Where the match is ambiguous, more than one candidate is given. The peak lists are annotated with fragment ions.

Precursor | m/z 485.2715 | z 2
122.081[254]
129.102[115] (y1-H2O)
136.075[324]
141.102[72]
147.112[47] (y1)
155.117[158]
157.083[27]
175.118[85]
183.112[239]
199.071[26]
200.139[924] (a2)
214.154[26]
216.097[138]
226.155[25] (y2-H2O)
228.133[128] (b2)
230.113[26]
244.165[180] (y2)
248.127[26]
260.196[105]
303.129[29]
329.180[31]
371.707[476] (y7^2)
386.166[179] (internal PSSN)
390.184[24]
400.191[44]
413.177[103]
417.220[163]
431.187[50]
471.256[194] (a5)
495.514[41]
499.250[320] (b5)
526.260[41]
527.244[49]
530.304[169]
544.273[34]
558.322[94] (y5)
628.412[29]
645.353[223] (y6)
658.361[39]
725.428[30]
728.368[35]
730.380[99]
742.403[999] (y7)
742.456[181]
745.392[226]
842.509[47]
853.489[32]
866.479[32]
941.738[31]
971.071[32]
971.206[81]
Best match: NLPSSNLPK
Posterior probability: 99%
Competing matches: none
Formula: C42H72N12O14
Monoisotopic mass: 968.5291 Da
Matched intensity: 55%
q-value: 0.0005
Observed mass: 968.528 Da
Residues whose order the peaks leave open: N1-L2, N6-L7
Looks chimeric with: QSSQIYSQIQNR (3+, m/z 484.58): 175.118 [y1], 216.097 [b2], 303.129 [b3], 417.220 [y3], 431.187 [b4], 530.304 [y4], 544.273 [b5], 658.361 [y5], 745.392 [y6]

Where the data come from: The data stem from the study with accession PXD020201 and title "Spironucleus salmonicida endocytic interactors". The sample analysed here came from Spironucleus salmonicida. Recorded for this sample: extract: native anti-HA co-immunoprecipitation eluate. Peptides were produced with trypsin as the protease. Instrument: Orbitrap Fusion Lumos.